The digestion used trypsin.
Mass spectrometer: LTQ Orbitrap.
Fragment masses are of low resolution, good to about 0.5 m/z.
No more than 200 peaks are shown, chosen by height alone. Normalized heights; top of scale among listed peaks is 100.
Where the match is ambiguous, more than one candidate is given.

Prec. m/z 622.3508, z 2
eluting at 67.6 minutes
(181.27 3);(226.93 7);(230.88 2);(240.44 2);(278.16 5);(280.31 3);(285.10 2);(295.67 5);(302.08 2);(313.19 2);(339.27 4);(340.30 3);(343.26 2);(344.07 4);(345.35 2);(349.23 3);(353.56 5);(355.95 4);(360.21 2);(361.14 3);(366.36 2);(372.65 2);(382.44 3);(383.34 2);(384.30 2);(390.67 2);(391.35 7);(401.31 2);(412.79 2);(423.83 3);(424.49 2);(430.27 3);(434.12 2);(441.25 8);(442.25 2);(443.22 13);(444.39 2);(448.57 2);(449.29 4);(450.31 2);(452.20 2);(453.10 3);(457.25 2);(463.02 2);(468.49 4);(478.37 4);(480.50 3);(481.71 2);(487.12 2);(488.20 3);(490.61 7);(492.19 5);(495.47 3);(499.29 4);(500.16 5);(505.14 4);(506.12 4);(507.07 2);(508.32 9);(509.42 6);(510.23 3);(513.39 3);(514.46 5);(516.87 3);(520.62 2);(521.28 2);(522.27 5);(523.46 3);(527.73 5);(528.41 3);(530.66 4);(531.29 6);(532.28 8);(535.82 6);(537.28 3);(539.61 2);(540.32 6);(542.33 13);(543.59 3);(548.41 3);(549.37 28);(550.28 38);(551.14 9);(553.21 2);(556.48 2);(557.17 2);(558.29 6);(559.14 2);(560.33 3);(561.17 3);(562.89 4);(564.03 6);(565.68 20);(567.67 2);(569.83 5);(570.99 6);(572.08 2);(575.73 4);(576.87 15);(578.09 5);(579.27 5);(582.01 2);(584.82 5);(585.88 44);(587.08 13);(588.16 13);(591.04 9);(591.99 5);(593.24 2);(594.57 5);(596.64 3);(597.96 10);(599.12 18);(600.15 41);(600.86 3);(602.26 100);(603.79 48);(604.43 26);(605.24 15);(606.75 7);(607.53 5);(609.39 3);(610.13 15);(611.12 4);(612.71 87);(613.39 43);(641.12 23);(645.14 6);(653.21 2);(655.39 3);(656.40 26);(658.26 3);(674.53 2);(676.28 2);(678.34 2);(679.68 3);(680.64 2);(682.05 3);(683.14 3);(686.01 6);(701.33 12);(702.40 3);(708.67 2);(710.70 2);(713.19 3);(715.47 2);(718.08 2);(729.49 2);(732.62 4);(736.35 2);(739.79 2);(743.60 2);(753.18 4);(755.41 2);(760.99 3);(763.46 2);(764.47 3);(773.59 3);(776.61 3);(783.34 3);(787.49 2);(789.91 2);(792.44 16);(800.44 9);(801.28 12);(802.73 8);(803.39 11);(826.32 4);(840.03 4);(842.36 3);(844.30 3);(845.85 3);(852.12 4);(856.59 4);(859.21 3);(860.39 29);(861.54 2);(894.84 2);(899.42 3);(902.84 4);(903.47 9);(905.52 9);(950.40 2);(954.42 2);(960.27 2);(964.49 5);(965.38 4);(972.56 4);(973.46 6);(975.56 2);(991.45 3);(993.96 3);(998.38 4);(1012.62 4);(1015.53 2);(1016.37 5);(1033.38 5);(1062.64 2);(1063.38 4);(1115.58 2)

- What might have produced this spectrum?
  AAQLGFGGVYVR(+6.02)
Posterior probability: 0.99
Lower-ranked matches: none

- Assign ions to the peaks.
  parent-H2O 2+	613.39
y8	860.39
y6	656.40
y5	599.12
y4	542.33
b6	588.16
y3	443.22
b9	801.28
y7	803.39
b5	441.25
y9	973.46
b10	964.49
y3 iso1	444.39
y8 iso1	861.54
b5 iso1	442.25

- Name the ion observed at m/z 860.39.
  What appears at m/z 860.39 is y8, namely the last 8 residues (GFGGVYVR), charge 1+.

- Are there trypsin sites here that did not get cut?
  No.

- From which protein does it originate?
  Isobutyryl-CoA dehydrogenase, mitochondrial (Acad8, Q9D7B6), residues 79 to 90.